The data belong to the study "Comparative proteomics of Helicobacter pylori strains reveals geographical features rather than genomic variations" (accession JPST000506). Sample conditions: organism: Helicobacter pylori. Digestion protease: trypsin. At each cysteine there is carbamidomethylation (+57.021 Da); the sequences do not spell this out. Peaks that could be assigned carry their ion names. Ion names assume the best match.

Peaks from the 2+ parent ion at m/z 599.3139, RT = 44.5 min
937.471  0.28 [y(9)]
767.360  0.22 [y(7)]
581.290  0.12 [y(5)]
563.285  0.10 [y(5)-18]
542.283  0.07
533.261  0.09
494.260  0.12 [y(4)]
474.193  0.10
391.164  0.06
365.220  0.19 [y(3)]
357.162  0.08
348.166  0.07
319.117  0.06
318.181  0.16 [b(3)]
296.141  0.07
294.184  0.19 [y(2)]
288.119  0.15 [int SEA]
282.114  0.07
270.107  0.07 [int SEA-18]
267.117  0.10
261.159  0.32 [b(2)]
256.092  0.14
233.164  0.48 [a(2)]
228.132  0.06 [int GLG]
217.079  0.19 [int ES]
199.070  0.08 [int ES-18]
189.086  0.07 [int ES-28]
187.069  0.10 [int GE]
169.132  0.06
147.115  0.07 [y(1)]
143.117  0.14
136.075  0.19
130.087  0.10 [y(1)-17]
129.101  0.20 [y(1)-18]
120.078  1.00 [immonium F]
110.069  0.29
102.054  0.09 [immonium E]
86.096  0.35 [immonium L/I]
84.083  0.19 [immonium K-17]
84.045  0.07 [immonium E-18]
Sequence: FLGLGESEAFK [confident]
Mass error: +4.6 ppm
Share of listed intensity explained: 76%
Bond coverage: 8 of 10
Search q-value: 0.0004
Protein: Aconitate hydratase B (acnB, P56418)
Location: 351-361
Taxon: Helicobacter pylori